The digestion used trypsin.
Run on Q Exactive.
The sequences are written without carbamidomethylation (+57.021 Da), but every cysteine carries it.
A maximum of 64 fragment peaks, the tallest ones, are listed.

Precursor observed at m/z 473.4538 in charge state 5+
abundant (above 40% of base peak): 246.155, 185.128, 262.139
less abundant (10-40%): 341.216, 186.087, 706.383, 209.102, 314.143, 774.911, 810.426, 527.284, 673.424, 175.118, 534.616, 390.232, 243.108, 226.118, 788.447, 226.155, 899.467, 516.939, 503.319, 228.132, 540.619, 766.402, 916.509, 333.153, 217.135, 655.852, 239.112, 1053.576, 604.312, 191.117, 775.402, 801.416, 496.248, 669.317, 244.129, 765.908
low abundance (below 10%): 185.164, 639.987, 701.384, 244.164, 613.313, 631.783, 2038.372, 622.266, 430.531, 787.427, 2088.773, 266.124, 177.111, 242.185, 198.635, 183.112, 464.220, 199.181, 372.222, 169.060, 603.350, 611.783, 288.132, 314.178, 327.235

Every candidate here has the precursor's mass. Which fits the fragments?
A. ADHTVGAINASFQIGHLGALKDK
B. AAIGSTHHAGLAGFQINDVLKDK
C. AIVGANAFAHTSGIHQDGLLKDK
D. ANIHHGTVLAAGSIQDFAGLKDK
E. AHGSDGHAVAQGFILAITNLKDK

Choice C, AIVGANAFAHTSGIHQDGLLKDK. Match counts for b and y ions: 4 for A, 4 for B, 18 for C, 5 for D and 6 for E.

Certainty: high, 99%
Matched peaks:
* 262.139 = y2+
* 390.232 = y3+
* 503.319 = y4+
* 673.424 = y6+
* 788.447 = y7+
* 916.509 = y8+
* 1053.576 = y9+
* 706.383 = y13++
* 774.911 = y14++
* 516.939 = y14+++
* 810.426 = y15++
* 540.619 = y15+++
* 613.313 = y17+++
* 185.128 = b2+
* 341.216 = b4+
* 527.284 = b11++
* 655.852 = b14++
* 701.384 = b21+++
* 244.129 = y2-H2O+
* 372.222 = y3-H2O+
* 899.467 = y8-NH3+
* 765.908 = y14-H2O++
* 766.402 = y14-NH3++
* 801.416 = y15-H2O++
* 186.087 = int(AN)
* 209.102 = int(AH)
* 228.132 = int(VGA)
* 239.112 = int(HT)
* 242.185 = int(LK)
* 243.108 = int(GAN)
* 266.124 = int(HQ)
* 314.143 = int(GANA)
* 333.153 = int(NAF)